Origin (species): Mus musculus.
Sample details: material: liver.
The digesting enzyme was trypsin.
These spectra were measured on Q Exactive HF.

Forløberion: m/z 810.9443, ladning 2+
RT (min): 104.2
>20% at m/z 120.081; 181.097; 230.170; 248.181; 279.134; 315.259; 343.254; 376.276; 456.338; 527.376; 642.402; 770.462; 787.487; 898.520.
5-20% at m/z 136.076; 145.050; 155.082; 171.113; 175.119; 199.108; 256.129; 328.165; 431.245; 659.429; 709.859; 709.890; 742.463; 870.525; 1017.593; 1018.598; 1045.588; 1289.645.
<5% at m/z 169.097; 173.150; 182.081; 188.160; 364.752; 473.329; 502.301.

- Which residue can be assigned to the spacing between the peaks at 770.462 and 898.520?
  For a gap of 128.058, the match is glutamine (Q), with residue mass 128.059.

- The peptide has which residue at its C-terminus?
  It is tyrosine (Y).

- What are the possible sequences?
  [+229.1629]-LLADQQFPTVPY (0.99)

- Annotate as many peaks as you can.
  immonium F (120.081), immonium Y (136.076), int. PT-CO (171.113), int. PT-H2O (181.097), y1 (182.081), int. PT (199.108), intact tag (230.170), y2 (279.134), a1 (315.259), b1 (343.254), b2 (456.338), b3 (527.376), b4 (642.402), a5 (742.463), b5 (770.462), a6 (870.525), b6 (898.520), a7 (1017.593), a7 M+1 (1018.598), b7 (1045.588)

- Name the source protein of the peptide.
  Carboxylesterase 3B (Ces3b, Q8VCU1), residues 328 to 339.

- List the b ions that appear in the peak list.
  b1, b2, b3, b4, b5, b6 and b7.